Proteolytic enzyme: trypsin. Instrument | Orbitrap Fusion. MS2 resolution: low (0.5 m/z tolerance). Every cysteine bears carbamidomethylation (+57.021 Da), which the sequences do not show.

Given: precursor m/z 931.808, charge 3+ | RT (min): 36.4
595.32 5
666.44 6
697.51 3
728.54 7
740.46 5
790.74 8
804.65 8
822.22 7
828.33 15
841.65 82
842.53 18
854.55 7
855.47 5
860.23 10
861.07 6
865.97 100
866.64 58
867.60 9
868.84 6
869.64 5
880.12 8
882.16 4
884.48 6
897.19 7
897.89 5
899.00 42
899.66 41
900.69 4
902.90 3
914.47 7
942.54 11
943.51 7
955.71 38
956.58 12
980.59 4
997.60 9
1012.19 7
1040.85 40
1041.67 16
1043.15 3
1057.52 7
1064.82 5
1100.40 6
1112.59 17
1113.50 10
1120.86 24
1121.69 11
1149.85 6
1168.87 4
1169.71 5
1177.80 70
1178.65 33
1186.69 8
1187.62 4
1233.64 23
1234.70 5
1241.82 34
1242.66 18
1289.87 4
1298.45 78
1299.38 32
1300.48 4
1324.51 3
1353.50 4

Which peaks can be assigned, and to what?
595.32 [y5]; 666.44 [y6]; 728.54 [y12 2+]; 804.65 [b14 2+]; 828.33 [y21 3+]; 841.65 [y14 2+]; 865.97 [y22 3+]; 884.48 [b8]; 899.00 [y15 2+ or y23 3+]; 942.54 [y8]; 943.51 [y8 13C]; 955.71 [y16 2+]; 980.59 [b9-NH3]; 997.60 [b9]; 1012.19 [y17 2+]; 1040.85 [y18 2+]; 1057.52 [y9]; 1112.59 [b10]; 1113.50 [b10 13C]; 1120.86 [y19 2+]; 1149.85 [b20 2+]; 1177.80 [y20 2+]; 1186.69 [y10]; 1187.62 [y10 13C]; 1241.82 [y21 2+]; 1298.45 [y22 2+]

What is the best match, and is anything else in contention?
1. VVLQNCGIIDPERIEDYLAVEGYK 99%